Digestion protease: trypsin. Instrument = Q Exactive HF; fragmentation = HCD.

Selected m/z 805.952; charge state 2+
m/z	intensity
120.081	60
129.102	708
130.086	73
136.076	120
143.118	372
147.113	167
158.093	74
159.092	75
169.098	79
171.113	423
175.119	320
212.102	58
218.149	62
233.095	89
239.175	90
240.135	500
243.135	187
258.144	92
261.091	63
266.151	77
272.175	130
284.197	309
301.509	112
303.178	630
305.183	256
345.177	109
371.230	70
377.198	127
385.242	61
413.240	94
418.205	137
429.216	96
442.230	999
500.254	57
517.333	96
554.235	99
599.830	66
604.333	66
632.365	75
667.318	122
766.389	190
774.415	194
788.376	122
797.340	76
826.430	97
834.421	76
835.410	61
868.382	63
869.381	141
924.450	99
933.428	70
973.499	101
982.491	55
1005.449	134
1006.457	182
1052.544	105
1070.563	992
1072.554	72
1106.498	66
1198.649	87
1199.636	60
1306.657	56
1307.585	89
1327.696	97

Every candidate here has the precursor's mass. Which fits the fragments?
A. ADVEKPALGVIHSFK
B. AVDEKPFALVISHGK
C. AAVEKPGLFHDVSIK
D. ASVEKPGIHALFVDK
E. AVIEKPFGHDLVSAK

It is E, AVIEKPFGHDLVSAK. In terms of matched b and y ions, the counts are 1 for A, 2 for B, 1 for C, 2 for D and 15 for E.

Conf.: confident, 99%
Interpreted peaks: imm(F) 120.081 | y1-H2O 129.102 | y1-NH3 130.086 | a2 143.118 | y1 147.113 | b2 171.113 | y2 218.149 | internal-VSA-H2O 240.135 | internal-VSA 258.144 | b3 284.197 | y3 305.183 | internal-IEK 371.230 | a4 385.242 | b4 413.240 | y5 517.333 | internal-PFGHD 554.235 | y11 2+ 599.830 | b11 2+ 604.333 | y6 632.365 | internal-PFGHDL 667.318 | y8 826.430 | y9 973.499 | y10-H2O 1052.544 | y10 1070.563 | y11 1198.649 | y12 1327.696